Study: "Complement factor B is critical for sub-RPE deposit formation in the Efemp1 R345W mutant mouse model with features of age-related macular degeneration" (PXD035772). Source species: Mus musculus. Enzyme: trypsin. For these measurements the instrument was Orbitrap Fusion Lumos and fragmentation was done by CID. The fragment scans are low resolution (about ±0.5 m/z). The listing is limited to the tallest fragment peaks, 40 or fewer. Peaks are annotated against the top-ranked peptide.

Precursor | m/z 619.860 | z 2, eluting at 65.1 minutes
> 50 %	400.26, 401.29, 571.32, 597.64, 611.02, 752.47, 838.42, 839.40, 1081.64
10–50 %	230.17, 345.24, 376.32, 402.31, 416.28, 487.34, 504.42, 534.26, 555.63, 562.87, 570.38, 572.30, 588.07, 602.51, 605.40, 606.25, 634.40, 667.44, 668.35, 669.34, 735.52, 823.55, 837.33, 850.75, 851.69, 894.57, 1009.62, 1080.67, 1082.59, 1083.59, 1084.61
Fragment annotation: b1 at 345.24; y1 at 376.32; b2 at 416.28; b3 at 487.34; y2 at 504.42; y3 at 605.40; parent-H2O++ at 611.02; b4 at 634.40; b5 at 735.52; y4 at 752.47; y5 at 823.55; y6 at 894.57
Matches:
1) [TMT6plex]-DAAFTQK[TMT6plex] (99%)
PTMs: a TMT 6/10/11-plex tag on the N-terminus and a TMT 6/10/11-plex tag on K7; Explained intensity: 32%; Bond coverage: 6 of 6; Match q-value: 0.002; From protein: Complexin-4 (Cplx4, Q80WM3); Residues: 60-66; Neutral mass: 1237.705 Da